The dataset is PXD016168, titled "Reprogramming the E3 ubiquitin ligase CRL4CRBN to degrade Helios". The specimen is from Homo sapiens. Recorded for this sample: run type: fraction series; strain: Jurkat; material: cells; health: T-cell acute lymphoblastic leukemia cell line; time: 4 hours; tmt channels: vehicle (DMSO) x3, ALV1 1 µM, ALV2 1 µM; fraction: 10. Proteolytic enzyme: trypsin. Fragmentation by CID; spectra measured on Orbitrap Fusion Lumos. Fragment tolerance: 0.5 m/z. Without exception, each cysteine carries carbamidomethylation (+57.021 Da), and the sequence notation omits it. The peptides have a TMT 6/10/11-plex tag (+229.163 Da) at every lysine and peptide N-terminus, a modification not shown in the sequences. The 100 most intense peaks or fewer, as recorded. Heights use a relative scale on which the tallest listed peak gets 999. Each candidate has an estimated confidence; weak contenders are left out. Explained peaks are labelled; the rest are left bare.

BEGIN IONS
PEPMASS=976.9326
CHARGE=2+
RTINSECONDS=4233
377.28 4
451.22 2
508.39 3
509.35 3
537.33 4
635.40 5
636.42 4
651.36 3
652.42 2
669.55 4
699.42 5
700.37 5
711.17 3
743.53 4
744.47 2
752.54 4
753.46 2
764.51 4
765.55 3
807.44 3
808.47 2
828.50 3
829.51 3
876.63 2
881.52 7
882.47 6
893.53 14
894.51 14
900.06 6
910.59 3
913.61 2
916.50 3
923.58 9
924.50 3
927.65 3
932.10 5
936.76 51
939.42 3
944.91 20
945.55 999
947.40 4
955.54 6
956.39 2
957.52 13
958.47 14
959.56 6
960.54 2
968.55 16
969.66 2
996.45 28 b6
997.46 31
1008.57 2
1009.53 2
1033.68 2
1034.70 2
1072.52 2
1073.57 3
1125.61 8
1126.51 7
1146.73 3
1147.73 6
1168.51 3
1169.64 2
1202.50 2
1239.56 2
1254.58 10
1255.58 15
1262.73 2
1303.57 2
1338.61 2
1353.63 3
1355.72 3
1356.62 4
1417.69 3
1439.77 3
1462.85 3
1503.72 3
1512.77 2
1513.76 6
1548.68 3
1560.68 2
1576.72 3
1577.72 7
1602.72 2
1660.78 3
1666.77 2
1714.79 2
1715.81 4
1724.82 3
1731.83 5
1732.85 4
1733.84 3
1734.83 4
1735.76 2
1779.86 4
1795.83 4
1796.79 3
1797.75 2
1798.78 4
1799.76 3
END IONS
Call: FCNTEDEETM[+15.9949]YLR
Probability correct: 60%